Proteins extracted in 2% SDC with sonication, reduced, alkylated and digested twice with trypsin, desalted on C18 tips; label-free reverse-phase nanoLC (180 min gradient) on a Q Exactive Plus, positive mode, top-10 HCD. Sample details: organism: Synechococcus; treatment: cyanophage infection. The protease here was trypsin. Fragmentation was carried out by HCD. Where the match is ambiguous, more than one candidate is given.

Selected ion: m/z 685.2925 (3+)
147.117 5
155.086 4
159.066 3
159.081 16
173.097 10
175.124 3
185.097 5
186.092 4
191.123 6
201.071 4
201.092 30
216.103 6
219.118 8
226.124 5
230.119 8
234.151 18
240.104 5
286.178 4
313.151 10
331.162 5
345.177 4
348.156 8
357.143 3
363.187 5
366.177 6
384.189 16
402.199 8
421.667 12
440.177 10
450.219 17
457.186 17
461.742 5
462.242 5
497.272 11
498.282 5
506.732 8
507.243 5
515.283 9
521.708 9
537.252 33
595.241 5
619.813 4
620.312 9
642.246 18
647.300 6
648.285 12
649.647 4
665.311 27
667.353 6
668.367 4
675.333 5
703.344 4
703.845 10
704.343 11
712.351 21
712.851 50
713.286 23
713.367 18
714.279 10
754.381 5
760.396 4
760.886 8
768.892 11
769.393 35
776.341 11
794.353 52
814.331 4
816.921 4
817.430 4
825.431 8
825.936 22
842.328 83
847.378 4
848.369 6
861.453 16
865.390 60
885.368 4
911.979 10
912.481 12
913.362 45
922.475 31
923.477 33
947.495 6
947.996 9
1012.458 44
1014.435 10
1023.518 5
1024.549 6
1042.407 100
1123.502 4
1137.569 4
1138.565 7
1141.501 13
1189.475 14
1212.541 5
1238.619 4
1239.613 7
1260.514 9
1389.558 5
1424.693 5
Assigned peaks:
b10+ 1042.407
b8+ 842.328
y8+ 865.390
y7+ 794.353
b9+ 913.362
y9+ 1012.458
y5+ 537.252
y6+ 665.311
b7+ 713.286
b6+ 642.246
y4+ 450.219
b9++ 457.186
b11+ 1189.475
y10+ 1141.501
b8++ 421.667
y6-NH3+ 648.285
y7-H2O+ 776.341
b10++ 521.708
b12+ 1260.514
y9++ 506.732
internal AEF 348.156
y6-H2O+ 647.300
y8-NH3+ 848.369
y3+ 363.187
b11++ 595.241
b13+ 1389.558
y11+ 1212.541
a9+ 885.368
y3-H2O+ 345.177
y8-H2O+ 847.378
a8+ 814.331
b7++ 357.143
Top hit: [Gln->pyro-Glu]-QDRDSGAEAEFAEQSSESK (prob. 0.99)
Modifications: cyclisation to pyroglutamate on the N-terminus
Elemental formula: C82H124N24O38
Precursor mass error: +2.4 ppm
Bond coverage: 11 of 18
Stretches of unproven order: Q1-G6, E17-K19